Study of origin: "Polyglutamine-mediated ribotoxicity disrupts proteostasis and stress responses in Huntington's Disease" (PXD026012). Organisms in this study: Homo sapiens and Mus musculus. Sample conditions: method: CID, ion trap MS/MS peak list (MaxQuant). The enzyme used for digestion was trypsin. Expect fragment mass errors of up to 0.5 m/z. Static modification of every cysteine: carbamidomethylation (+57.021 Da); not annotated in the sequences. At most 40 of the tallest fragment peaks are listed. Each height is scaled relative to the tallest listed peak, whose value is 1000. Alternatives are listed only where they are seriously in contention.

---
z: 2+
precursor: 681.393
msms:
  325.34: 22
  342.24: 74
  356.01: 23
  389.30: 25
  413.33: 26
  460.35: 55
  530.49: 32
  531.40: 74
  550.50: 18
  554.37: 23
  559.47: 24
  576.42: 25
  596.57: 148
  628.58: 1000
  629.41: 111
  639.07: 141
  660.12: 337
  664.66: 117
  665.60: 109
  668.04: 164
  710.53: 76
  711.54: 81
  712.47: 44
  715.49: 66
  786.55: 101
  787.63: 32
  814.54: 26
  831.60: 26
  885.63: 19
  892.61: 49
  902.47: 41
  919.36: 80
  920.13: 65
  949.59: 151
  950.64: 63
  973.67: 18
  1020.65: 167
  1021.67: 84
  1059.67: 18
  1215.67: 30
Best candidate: FKRVEEAILEK, 0.85; alternatively another sequence or form, 0.15
Modifications: none; Intensity explained: 14%; Bonds covered: 4 of 10; Source protein: Coiled-coil domain-containing protein 127 (CCDC127, Q96BQ5); Location: 250-260; Taxon: Homo sapiens; Neutral mass: 1360.771 Da; Residues the ladder does not order: F1-V4, E6-I8, L9-E10
Fragment matches: 660.12 [b5], 531.40 [b4], 1215.67 [b10], 831.60 [y7], 814.54 [y7-17], 389.30 [y3], 973.67 [b8]